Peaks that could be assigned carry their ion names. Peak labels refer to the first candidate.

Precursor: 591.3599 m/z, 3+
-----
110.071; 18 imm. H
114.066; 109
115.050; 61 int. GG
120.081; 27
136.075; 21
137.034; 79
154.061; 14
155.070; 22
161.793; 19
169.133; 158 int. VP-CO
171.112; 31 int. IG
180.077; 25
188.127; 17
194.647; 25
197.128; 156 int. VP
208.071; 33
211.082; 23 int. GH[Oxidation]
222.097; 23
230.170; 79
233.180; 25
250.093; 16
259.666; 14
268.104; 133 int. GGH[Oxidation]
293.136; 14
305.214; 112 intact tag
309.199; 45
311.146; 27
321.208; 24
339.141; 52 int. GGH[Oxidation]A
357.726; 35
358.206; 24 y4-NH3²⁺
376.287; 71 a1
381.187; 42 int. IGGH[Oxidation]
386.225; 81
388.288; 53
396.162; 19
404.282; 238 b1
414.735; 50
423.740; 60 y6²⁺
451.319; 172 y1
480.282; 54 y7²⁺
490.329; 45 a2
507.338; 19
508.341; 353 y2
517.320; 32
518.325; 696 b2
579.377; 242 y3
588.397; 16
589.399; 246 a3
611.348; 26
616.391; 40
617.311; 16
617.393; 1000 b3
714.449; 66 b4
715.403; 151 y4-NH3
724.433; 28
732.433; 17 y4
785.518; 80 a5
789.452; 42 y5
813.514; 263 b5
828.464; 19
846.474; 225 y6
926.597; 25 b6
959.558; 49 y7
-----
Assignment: [TMTpro]-VNVPVIGGH[Oxidation]AGK[TMTpro]
Estimated probability: 90%
Mods: a TMTpro tag on the N-terminus, oxidation on H9 and a TMTpro tag on K12; Molecular formula: C67[13C]14H136N18[15N]4O21; Theoretical neutral mass: 1771.0601 Da; Mass error: -1.3 ppm; Matched intensity: 82%; Cleavages seen: 11 of 11; Precursor neutral mass: 1771.058 Da; Order taken from the database: none

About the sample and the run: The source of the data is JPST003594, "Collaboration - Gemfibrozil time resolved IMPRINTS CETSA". The sample is from Homo sapiens. Conditions of this sample: strain: PC3; fraction: 17. The protease here was trypsin. Run on Q Exactive, fragmented with HCD.